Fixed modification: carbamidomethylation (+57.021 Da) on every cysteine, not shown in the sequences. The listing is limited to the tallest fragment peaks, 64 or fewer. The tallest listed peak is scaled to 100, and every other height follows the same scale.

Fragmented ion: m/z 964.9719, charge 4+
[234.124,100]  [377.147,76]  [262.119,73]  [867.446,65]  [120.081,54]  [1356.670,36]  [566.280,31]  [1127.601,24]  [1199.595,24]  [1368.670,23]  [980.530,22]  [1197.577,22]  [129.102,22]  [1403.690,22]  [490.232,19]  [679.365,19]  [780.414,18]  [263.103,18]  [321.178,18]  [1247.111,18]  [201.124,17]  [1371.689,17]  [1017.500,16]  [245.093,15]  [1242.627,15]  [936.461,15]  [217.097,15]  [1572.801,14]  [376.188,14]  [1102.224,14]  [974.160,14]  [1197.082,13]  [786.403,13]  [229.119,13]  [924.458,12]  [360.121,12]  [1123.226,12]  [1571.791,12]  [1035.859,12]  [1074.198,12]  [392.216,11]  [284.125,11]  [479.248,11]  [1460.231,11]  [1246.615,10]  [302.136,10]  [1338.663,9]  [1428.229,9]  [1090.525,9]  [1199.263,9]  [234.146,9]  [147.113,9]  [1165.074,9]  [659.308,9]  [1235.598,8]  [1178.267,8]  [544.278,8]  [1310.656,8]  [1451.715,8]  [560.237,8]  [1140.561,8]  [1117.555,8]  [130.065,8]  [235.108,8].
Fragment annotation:
147.113,y1 +K
234.146,y2 +S
321.178,y3 +S
392.216,y4 +A
479.248,y5 +S
566.280,y6 +S
679.365,y7 +L
780.414,y8 +T
867.446,y9 +S
980.530,y10 +I
1127.601,y11 +F
1242.627,y12 +D
1356.670,y13 +N
1571.791,y15 +SK
786.403,y15^2
924.458,y17^2 +FE
1090.525,y20^2 +M[Oxidation]GQ
1197.082,y22^2 +NV
1246.615,y23^2 +V
1310.656,y24^2 +K
1403.690,y26^2 +AD
1460.231,y27^2 +I
1035.859,y29^3 +SV
1074.198,y30^3 +D
1123.226,y31^3 +F
1199.263,y33^3 +DL
936.461,y34^4 +F
262.119,b2 +NF
377.147,b3 +D
490.232,b4 +L
129.102,y1-H2O
1338.663,y13-H2O
1165.074,y22-CH4SO^2
1371.689,y26-CH4SO^2
1428.229,y27-CH4SO^2
1451.715,y27-NH3^2
245.093,b2-NH3
360.121,b3-NH3
234.124,a2
201.124,internal IS
229.119,internal DL
235.108,internal FD-CO
263.103,internal FD
284.125,internal DSV-H2O
302.136,internal DSV
376.188,internal FDL
120.081,F immonium
1197.577,y22^2 isotope
1199.595,y33^3 isotope
1247.111,y23^2 isotope
1572.801,y15 isotope
ID: NFDLFDSVIADKVNVM[Oxidation]GQFESKNDFISTLSSASSK, 99%
Mods: oxidation on M16
Formula: C169H262N42O59S
Bonds covered: 27 of 34

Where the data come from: Material from Borreliella burgdorferi was analysed. The sample: run type: fraction series; strain: B31-5A4; extract: total proteome, high pH reversed-phase fractionation; fraction: fraction 11.